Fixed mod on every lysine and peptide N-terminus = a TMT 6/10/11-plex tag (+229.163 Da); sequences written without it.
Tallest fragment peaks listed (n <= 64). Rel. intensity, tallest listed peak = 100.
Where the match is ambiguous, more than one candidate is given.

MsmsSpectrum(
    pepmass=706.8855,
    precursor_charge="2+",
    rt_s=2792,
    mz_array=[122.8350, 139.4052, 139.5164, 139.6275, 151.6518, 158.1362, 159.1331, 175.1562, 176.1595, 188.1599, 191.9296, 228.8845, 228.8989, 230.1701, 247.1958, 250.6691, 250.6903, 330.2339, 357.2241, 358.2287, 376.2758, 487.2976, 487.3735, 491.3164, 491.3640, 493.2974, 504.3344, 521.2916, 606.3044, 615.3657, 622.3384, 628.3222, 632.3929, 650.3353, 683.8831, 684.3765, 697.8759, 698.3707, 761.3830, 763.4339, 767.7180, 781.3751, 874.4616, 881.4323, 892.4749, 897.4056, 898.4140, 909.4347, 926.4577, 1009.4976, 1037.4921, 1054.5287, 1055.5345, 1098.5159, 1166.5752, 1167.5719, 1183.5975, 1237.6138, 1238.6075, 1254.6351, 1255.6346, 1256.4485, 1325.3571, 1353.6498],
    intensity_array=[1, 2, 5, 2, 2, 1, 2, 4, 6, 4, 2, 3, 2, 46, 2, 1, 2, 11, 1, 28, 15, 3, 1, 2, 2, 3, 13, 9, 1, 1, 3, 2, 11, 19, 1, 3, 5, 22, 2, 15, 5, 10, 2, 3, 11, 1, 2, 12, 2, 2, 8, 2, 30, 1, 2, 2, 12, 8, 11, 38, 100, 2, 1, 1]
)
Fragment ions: {"376.2758": "y1+ +K", "504.3344": "y2+ +Q", "632.3929": "y3+ +Q", "763.4339": "y4+ +M", "892.4749": "y5+ +E", "1055.5345": "y6+ +Y", "358.2287": "b1+ +Q", "521.2916": "b2+ +Y", "650.3353": "b3+ +E", "781.3751": "b4+ +M", "909.4347": "b5+ +Q", "1037.4921": "b6+ +Q", "615.3657": "y3-NH3+", "874.4616": "y5-H2O+", "330.2339": "a1+", "493.2974": "a2+", "622.3384": "a3+", "1009.4976": "a6+", "697.8759": "precursor-H2O++", "698.3707": "precursor-NH3++", "230.1701": "tag ion"}
Hits:
  QYEMQQK	99%
Precursor mass error: +2.1 ppm
Intensity explained: 52%
Cleavages seen: 6 of 6
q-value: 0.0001
Protein match: UPF0342 protein BWR10_08440 (BWR10_08440, A0A0D6UEF9)
Organism: Lacticaseibacillus rhamnosus

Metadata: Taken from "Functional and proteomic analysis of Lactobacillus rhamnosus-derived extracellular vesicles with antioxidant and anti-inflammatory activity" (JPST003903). The sample was taken from Lacticaseibacillus rhamnosus. Sample conditions: strain: BS-Pro-8 (KCTC 15876BP); material: bacterial vesicles (extracellular vesicles and cell-derived vesicles, pooled); method: TMT 6-plex, nano-LC C18, Orbitrap Exploris 480; tmt channels: extracellular vesicles and cell-derived vesicles. The protease here was trypsin. Fragmentation was done with HCD.